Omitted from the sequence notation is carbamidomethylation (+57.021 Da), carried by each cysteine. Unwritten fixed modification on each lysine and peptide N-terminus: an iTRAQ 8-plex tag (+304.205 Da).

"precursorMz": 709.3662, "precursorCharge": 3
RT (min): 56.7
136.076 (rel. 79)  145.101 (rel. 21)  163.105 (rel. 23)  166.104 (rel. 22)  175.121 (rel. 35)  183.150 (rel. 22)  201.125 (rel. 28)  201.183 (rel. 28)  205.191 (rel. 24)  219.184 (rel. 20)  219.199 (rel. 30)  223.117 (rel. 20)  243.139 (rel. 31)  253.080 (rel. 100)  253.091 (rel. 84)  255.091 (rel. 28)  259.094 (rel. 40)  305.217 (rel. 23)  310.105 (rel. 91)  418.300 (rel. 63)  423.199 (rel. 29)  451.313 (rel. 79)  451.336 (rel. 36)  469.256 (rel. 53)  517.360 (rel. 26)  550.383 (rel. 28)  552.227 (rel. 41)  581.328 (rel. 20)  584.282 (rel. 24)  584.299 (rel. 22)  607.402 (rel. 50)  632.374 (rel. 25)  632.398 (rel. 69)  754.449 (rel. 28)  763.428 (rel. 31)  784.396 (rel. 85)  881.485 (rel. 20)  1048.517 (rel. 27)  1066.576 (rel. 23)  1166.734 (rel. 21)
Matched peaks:
| m/z | ion |
|---|---|
| 175.121 | y1 +R |
| 469.256 | y3 +FF |
| 584.282 | y4 +D |
| 784.396 | y6 +TV |
| 418.300 | b1 +L |
| 517.360 | b2 +V |
| 632.398 | b3 +D |
| 763.428 | b4 +M |
| 1048.517 | b7-H2O |
| 136.076 | Y immonium |
Possible sequences:
1. LVDMESSYLTVDFFR, very high
Mods: only the fixed ones; Molecular formula: C90[13C]7H148N21[15N]O29S; Explained intensity: 32%; Source protein: Dynamin-related protein 1C (Ahy_B03g062456, A0A444ZU90); Position in protein: 479-493; Taxon: Arachis hypogaea

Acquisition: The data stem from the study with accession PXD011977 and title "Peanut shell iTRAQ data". Sample: Arachis hypogaea. The sample: run type: fraction series; material: shell; extract: high-pH reversed-phase peptide fraction; itraq channels: mixed treatment conditions. Protease: trypsin. The instrument used was TripleTOF 5600.